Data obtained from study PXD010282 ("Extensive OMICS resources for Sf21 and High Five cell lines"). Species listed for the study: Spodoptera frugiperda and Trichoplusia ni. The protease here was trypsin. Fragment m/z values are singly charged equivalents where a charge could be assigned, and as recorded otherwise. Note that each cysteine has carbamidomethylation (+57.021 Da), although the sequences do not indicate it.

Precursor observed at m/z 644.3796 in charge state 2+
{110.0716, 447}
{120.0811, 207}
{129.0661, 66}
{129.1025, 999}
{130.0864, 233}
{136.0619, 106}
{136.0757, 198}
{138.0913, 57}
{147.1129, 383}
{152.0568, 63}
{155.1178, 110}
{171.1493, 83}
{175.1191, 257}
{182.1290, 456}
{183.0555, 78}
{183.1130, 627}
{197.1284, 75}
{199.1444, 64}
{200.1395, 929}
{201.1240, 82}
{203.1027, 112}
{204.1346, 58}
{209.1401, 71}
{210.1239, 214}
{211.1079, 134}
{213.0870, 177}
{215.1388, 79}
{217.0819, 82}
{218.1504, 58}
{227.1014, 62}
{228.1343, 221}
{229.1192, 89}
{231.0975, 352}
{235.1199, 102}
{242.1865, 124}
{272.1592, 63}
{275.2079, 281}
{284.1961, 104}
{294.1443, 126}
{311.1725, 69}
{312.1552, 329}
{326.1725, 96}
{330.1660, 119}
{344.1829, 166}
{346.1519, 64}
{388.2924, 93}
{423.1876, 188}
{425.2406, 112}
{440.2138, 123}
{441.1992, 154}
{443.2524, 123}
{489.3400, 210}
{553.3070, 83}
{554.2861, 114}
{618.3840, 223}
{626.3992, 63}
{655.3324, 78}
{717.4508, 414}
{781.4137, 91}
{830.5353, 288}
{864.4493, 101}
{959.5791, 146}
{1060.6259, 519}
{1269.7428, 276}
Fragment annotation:
- 147.1129: y1
- 275.2079: y2
- 388.2924: y3
- 489.3400: y4
- 618.3840: y5
- 717.4508: y6
- 830.5353: y7
- 959.5791: y8
- 1060.6259: y9
- 228.1343: b2
- 129.1025: y1-H2O
- 130.0864: y1-NH3
- 210.1239: b2-H2O
- 211.1079: b2-NH3
- 311.1725: b3-H2O
- 312.1552: b3-NH3
- 440.2138: b4-H2O
- 441.1992: b4-NH3
- 554.2861: b5-NH3
- 781.4137: b7-H2O
- 200.1395: a2
- 183.1130: int. VT-H2O
- 197.1284: int. TL-H2O
- 201.1240: int. VT
- 203.1027: int. TE-CO
- 213.0870: int. TE-H2O
- 215.1388: int. TL
- 229.1192: int. VE
- 231.0975: int. TE
- 242.1865: int. LK
- 326.1725: int. TEI-H2O
- 330.1660: int. VTE
- 344.1829: int. TEI
- 443.2524: int. VTEI
Interpretation: QVTEIVETLKK, confident
Modified residues: none
Elemental formula: C57H102N14O19
Precursor mass error: +0.1 ppm
Matched intensity: 68%
Backbone bonds with an ion: 9 of 10
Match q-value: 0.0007
Precursor neutral mass: 1286.745 Da